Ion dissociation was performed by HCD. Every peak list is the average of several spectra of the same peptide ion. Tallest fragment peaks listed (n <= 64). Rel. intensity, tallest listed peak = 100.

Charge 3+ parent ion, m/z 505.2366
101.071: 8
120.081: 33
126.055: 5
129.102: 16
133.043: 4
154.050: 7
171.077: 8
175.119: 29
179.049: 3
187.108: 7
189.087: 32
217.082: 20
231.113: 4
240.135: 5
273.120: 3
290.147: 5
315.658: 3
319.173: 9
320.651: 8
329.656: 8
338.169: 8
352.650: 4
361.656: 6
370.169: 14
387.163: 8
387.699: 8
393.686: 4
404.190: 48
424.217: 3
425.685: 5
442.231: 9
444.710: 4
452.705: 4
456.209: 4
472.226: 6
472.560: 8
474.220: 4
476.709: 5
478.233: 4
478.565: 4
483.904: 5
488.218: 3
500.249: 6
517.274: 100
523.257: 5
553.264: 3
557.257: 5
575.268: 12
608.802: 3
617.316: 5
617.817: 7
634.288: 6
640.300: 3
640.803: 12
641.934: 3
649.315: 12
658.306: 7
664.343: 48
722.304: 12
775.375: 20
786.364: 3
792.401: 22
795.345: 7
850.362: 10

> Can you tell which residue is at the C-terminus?
That is arginine (R).

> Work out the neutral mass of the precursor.
1512.688 Da, from (m/z − 1.00728) × 3.

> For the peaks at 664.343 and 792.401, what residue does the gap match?
The observed gap, 128.058, agrees with the residue mass of glutamine (Q), 128.059.

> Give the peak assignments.
175.119 [y1], 290.147 [y2], 404.190 [y3], 517.274 [y4], 664.343 [y5], 792.401 [y6], 649.315 [y10++], 217.082 [b2], 474.220 [b4], 575.268 [b5], 722.304 [b6], 361.656 [b6++], 850.362 [b7], 425.685 [b7++], 273.120 [y2-NH3], 387.163 [y3-NH3], 500.249 [y4-NH3], 775.375 [y6-NH3], 387.699 [y6-H2O++], 617.316 [y10-CH4SO++], 640.803 [y10-NH3++], 456.209 [b4-H2O], 557.257 [b5-H2O], 658.306 [b6-CH4SO], 352.650 [b6-H2O++], 786.364 [b7-CH4SO], 189.087 [a2], 483.904 [parent-CH4SO+++], 101.071 [Imm-Q], 120.081 [Imm-F], 617.817 [y10-CH4SO++ iso1]

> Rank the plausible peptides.
SEKETM(ox)QFLNDR
Certainty: very strong, 99%